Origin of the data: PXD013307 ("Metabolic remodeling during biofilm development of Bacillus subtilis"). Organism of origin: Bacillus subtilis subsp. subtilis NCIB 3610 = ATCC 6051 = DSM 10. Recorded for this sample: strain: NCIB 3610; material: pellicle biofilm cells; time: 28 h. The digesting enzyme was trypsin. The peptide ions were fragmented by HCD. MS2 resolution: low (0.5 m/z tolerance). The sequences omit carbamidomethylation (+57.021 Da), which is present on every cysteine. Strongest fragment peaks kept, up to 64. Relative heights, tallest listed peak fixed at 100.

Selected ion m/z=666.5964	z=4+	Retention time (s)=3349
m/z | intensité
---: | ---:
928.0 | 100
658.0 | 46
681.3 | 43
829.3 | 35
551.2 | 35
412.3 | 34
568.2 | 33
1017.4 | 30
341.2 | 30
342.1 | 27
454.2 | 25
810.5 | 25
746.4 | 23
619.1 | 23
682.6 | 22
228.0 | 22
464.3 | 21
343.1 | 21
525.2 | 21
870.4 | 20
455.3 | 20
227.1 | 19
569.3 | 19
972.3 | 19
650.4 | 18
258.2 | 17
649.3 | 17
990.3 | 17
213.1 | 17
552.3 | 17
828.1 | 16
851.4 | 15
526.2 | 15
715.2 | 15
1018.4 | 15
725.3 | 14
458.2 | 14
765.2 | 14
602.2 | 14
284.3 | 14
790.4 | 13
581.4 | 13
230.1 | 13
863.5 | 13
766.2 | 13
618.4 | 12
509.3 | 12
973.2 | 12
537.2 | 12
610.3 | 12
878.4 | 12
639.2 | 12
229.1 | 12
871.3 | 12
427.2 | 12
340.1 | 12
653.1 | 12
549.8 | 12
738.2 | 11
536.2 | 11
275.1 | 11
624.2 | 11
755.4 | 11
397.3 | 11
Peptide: KVIINLEPTYCDSLFDMVIHQK
Match confidence: 99%
Mods: only the fixed ones
Formula: C120H191N29O35S2
Theoretical neutral mass: 2662.3499 Da
Precursor error: +2.5 ppm
Cleavages seen: 12 of 21
Protein: NAD-dependent protein deacetylase (cobB, O07595)
Organism: Bacillus subtilis
Observed mass: 2662.356 Da
Interpreted peaks: 228.0 [b2]; 275.1 [y2]; 341.2 [b3]; 412.3 [y3]; 454.2 [b4]; 509.3 [y8^2]; 525.2 [y4]; 551.2 [b5-NH3]; 552.3 [b5-NH3 M+1]; 568.2 [b5]; 624.2 [y5]; 681.3 [b6]; 755.4 [y6]; 870.4 [y7]; 871.3 [y7 M+1]; 1017.4 [y8]; 1018.4 [y8 M+1]